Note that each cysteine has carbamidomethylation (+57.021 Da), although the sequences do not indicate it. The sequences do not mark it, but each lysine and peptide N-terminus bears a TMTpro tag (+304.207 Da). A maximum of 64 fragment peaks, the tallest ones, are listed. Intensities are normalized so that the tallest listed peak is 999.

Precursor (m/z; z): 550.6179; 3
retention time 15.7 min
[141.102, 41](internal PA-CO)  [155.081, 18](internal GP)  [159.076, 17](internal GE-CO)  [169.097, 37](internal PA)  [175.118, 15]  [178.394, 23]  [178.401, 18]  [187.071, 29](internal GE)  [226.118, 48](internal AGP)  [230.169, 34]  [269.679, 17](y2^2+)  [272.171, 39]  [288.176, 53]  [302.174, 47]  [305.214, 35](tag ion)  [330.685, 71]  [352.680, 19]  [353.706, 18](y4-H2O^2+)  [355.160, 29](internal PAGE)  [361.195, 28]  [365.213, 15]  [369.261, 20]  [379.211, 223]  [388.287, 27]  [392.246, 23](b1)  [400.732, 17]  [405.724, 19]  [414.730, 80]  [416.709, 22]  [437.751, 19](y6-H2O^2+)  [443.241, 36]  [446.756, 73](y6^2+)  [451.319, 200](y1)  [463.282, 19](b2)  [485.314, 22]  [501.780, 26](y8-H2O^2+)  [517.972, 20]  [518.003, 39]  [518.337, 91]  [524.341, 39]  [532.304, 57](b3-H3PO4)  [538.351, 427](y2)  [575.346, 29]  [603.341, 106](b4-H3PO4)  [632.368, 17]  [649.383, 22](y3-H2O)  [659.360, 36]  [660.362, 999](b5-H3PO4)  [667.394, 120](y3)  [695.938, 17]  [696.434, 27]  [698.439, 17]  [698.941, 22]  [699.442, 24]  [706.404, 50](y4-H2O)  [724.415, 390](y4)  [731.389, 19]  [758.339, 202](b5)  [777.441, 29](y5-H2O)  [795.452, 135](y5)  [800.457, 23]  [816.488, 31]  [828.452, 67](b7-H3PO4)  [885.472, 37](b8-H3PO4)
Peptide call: SAS[Phospho]AGPAGESK
Assignment confidence: confident, 99%
Matched intensity: 72%
Protein match: E3 ubiquitin-protein ligase RNF10 (RNF10, Q8N5U6)

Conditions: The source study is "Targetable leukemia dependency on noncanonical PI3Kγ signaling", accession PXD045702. Sample source (organism): Homo sapiens. Recorded for this sample: extract: phosphopeptide enrichment (Fe-NTA). Enzyme: trypsin. Instrument: Orbitrap Fusion Lumos, HCD.